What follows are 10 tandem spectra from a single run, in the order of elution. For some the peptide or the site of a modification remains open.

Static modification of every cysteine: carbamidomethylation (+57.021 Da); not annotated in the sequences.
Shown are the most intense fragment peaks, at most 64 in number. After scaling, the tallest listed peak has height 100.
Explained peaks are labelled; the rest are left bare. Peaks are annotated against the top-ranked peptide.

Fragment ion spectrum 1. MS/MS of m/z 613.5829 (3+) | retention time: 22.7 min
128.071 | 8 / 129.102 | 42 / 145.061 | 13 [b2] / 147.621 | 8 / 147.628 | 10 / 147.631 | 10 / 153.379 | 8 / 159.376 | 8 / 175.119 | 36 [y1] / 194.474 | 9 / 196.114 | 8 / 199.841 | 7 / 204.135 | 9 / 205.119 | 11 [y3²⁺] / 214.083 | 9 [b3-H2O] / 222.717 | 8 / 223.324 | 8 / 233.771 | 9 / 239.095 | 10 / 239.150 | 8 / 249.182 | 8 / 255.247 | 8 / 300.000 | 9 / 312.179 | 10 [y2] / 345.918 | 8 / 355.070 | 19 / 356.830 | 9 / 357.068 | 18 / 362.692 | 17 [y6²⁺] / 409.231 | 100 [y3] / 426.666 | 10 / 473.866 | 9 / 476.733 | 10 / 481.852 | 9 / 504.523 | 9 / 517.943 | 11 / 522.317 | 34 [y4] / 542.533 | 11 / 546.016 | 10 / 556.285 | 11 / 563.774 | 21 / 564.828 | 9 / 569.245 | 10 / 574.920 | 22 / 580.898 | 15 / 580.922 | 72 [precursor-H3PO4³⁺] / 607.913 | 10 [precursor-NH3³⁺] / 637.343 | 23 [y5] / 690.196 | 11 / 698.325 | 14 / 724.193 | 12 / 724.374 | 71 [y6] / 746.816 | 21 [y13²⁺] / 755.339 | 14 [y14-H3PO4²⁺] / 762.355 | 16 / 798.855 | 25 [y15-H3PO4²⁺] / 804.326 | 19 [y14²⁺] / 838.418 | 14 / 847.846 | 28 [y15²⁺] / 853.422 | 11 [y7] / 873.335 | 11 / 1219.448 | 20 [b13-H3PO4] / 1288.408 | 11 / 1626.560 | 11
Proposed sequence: GSSDGRGS[Phospho]DSESDLPHR
Probability correct: 65%
Could also be: GSSDGRGSDS[Phospho]ESDLPHR (confidence 35%)
These differ only in where the modification sits.

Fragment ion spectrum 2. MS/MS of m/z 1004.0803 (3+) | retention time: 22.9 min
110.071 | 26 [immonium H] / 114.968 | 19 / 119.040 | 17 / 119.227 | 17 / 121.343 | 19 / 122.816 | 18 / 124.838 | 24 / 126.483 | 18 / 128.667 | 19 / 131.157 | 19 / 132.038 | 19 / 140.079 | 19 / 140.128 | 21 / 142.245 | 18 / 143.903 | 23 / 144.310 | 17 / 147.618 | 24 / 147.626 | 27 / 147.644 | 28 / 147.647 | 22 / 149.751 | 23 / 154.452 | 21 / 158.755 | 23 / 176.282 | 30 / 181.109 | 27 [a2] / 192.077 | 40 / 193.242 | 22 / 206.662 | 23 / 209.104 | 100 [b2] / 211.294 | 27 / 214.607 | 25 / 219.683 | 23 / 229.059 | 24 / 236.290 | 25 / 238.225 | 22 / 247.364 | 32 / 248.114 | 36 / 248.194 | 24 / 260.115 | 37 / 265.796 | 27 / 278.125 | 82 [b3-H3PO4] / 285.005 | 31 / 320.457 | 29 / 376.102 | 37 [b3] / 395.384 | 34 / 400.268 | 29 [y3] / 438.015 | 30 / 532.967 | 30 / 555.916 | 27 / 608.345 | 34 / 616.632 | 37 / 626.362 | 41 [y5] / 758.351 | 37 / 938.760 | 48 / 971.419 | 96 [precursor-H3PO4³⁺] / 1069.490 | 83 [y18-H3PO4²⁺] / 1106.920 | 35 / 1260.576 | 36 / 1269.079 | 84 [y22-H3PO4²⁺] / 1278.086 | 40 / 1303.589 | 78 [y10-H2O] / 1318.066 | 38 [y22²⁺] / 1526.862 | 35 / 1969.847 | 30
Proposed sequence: AHS[Phospho]PSSQPSETEQENDREQS[Phospho]PEKPR
Probability correct: 45%
Could also be: AHS[Phospho]PSSQPS[Phospho]ETEQENDREQSPEKPR (confidence 10%); AHS[Phospho]PSSQPSET[Phospho]EQENDREQSPEKPR (confidence 5%); none of these (confidence 40%)
These differ only in where the modification sits.

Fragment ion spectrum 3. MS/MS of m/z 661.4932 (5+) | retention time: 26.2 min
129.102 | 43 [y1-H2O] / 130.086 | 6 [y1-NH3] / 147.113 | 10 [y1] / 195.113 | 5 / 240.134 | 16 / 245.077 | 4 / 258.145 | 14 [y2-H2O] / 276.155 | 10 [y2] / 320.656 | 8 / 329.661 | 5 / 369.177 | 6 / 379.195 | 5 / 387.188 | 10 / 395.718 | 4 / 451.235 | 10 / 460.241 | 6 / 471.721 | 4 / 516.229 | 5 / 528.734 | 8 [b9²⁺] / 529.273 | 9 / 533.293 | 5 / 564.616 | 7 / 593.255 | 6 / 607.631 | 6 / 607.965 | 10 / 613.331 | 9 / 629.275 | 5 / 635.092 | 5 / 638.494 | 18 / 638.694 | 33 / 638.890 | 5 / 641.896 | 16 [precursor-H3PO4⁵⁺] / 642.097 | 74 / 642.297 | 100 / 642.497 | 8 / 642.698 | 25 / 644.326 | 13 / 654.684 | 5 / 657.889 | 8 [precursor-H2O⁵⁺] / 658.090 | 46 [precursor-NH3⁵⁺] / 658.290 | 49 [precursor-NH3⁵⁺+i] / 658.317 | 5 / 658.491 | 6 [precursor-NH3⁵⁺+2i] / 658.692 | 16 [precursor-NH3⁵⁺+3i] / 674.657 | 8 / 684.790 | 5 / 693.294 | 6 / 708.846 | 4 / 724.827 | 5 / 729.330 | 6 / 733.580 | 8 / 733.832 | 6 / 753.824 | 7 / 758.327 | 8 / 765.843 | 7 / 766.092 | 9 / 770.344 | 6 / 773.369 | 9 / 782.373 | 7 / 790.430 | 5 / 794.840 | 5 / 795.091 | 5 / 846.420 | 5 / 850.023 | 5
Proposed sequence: QPKPGHS[Phospho]PFQIM[Oxidation]DNY[Phospho]PENWNTRLTEK
Probability correct: 20%
Could also be: QPKPGHS[Phospho]PFQIM[Oxidation]DNYPENWNTRLT[Phospho]EK (confidence 15%); QPKPGHS[Phospho]PFQIM[Oxidation]DNYPENWNT[Phospho]RLTEK (confidence 15%); none of these (confidence 50%)
These differ only in where the modification sits.

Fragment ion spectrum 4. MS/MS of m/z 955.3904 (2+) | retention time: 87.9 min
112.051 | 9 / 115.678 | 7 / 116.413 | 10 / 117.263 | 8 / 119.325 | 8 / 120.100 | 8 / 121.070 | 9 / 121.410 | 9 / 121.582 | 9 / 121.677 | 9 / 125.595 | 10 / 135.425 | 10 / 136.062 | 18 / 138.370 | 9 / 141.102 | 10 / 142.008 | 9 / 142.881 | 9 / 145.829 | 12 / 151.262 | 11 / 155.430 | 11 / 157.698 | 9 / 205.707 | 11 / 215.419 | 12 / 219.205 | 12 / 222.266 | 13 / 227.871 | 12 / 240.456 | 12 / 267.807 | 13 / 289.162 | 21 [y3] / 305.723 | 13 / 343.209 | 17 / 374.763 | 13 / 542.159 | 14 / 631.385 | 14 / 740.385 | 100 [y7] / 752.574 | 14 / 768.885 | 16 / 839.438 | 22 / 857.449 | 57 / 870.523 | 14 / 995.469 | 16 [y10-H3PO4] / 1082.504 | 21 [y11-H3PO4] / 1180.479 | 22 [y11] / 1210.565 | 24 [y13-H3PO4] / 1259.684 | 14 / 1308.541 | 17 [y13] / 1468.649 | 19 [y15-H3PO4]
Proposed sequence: GSGAAEEGASGES[Phospho]PPWAGGR
Probability correct: 90%
Could also be: nothing close

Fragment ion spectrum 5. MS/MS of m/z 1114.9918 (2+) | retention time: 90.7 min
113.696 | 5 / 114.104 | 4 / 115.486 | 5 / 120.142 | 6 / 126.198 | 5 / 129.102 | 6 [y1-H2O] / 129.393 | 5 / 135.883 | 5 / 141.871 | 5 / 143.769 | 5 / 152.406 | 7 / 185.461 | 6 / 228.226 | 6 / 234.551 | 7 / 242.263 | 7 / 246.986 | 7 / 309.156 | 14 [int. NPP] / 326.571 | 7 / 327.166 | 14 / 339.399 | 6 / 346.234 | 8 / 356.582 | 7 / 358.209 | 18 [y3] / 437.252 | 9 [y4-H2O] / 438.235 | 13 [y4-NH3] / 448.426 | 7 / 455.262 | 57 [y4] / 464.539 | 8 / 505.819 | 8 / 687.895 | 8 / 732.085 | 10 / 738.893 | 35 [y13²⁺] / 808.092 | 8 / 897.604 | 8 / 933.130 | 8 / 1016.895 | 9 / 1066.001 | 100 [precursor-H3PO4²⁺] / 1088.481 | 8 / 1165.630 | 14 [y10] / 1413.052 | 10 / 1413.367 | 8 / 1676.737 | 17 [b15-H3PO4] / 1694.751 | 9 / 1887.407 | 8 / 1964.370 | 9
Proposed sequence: [Gln->pyro-Glu]-QEESES[Phospho]PVDRPLTENPPNK
Probability correct: 50%
Could also be: [Gln->pyro-Glu]-QEES[Phospho]ESPVDRPLTENPPNK (confidence 10%); none of these (confidence 40%)
These differ only in where the modification sits.

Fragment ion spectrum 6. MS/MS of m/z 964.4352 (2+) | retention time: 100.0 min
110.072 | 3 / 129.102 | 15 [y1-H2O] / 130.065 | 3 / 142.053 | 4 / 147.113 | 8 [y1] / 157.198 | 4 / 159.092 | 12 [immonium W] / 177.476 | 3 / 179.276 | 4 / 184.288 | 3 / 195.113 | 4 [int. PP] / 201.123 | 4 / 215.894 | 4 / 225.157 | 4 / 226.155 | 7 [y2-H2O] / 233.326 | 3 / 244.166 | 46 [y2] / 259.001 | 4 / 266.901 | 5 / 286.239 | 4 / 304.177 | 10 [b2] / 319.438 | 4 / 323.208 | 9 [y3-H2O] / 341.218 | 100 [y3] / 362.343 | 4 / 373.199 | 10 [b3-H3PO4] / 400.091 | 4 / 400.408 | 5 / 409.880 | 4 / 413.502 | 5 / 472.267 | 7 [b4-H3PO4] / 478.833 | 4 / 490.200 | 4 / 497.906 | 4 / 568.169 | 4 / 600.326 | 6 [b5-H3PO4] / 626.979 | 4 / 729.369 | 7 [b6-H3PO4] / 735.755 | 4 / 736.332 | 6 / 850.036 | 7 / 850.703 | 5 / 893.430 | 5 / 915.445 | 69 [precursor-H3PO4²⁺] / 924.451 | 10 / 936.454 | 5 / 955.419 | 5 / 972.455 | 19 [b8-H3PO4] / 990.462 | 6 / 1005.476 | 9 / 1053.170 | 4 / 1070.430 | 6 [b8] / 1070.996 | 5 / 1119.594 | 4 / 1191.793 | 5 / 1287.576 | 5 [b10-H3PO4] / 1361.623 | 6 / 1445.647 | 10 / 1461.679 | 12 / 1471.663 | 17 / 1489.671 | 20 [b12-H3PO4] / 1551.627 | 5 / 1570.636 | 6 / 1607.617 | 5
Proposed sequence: RFS[Phospho]VQEQDWETTPPK
Probability correct: 99%
Could also be: nothing close

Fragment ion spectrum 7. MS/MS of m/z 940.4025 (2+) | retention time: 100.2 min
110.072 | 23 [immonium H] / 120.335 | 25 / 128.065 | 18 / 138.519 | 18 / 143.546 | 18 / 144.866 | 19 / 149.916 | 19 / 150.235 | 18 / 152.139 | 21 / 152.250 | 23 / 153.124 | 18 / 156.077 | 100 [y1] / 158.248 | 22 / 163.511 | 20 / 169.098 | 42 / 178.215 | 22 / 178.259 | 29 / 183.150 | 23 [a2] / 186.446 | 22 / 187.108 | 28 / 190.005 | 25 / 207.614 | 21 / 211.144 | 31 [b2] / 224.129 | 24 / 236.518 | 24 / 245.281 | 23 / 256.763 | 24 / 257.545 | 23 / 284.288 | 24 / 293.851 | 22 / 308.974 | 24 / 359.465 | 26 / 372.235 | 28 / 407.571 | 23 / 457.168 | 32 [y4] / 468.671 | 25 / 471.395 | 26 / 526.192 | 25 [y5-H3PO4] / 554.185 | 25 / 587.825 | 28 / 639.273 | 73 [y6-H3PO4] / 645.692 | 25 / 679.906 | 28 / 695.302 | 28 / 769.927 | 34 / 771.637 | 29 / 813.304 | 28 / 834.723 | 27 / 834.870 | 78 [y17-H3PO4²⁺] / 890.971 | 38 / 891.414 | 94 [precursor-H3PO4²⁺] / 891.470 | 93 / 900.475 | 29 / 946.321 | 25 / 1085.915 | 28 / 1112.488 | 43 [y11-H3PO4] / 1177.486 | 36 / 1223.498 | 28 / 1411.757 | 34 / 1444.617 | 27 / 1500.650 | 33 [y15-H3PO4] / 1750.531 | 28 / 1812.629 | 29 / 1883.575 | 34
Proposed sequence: LPATSAESESAVIS[Phospho]DGEH
Probability correct: 90%
Could also be: nothing close

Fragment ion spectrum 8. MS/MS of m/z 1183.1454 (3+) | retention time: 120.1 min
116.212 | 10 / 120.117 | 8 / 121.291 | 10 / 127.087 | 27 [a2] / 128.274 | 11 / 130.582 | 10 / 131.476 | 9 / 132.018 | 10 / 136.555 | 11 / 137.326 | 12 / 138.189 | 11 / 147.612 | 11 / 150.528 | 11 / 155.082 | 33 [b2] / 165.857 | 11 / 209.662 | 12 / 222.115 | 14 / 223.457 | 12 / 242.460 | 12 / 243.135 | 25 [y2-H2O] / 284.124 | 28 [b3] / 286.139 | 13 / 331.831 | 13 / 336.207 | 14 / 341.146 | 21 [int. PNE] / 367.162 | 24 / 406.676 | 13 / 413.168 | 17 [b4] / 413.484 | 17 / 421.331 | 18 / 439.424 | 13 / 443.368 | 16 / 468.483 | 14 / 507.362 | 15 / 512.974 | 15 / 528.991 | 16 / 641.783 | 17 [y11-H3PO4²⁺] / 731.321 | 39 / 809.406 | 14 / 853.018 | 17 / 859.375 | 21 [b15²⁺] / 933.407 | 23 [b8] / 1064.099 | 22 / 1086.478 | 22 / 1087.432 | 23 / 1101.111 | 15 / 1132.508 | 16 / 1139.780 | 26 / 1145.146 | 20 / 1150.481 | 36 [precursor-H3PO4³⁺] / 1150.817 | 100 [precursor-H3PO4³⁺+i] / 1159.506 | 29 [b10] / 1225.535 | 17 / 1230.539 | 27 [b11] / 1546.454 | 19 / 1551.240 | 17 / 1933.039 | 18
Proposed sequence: GPEENYSRPEAPNEFYDGDHDNDKES[Phospho]DVEI
Probability correct: 85%
Could also be: none of these (confidence 15%)

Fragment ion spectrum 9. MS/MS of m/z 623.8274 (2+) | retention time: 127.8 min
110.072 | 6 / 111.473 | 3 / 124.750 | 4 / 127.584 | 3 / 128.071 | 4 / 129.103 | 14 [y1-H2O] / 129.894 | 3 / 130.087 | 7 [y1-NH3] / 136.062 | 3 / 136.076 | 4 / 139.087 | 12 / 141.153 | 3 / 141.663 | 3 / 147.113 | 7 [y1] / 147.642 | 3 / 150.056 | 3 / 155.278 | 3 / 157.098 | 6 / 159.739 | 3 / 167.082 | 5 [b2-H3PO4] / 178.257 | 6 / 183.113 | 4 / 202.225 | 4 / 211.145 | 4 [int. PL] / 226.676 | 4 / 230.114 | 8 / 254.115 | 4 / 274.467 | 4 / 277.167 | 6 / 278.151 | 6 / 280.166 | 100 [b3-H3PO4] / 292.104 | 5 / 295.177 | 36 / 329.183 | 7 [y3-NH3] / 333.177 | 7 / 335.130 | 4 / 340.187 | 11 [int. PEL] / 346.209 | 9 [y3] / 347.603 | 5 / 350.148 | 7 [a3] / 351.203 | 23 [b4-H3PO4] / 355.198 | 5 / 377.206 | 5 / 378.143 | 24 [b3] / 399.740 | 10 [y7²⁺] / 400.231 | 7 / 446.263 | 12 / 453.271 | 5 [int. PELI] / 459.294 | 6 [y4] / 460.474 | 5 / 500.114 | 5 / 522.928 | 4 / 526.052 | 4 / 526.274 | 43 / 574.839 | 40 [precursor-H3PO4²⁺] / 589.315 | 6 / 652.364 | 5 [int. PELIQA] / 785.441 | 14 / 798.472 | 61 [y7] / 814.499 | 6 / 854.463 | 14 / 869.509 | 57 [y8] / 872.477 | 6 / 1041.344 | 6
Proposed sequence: S[Phospho]PLAPELIQAK
Probability correct: 99%
Could also be: nothing close

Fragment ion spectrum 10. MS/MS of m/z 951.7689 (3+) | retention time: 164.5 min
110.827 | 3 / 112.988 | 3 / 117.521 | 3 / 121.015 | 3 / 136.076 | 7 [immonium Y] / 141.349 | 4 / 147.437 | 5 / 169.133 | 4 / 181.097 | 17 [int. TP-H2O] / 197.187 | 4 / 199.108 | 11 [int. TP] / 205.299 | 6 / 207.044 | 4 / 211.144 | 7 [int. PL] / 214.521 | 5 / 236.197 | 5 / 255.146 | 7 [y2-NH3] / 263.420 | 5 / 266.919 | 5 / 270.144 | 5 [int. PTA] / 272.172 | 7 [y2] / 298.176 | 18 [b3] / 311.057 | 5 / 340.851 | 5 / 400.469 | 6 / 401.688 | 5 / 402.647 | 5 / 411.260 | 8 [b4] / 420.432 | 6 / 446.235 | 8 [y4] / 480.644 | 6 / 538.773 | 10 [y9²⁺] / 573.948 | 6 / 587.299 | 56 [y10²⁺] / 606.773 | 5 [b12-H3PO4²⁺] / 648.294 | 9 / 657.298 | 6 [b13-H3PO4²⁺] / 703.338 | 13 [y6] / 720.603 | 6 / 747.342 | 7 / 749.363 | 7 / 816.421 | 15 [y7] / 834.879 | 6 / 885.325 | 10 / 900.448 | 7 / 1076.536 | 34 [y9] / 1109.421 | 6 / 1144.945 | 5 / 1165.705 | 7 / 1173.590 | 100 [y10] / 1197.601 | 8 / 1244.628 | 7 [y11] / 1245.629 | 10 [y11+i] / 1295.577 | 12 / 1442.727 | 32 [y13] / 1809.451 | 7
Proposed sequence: SPLLSAS[Phospho]HS[Phospho]GNVTPTAPPYLQESSPR
Probability correct: 25%
Could also be: SPLLS[Phospho]ASHS[Phospho]GNVTPTAPPYLQESSPR (confidence 20%); SPLLS[Phospho]AS[Phospho]HSGNVTPTAPPYLQESSPR (confidence 20%); SPLLSAS[Phospho]HSGNVT[Phospho]PTAPPYLQESSPR (confidence 10%); none of these (confidence 25%)
These differ only in where the modification sits.

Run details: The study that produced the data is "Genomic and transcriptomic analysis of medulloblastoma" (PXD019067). The sample under study is from Mus musculus. Primary cerebellar neural progenitor cells, trypsin digestion, phosphopeptide analysis; nano-LC (EASY-nLC 1200, PepMap C18, 260 min gradient) on Orbitrap Fusion Lumos, data-dependent HCD MS/MS, label-free; PEAKS Studio 8.5. Experimental condition: material: cerebellar neural progenitor cells (primary culture); extract: phosphopeptides. The peptides result from digestion with trypsin.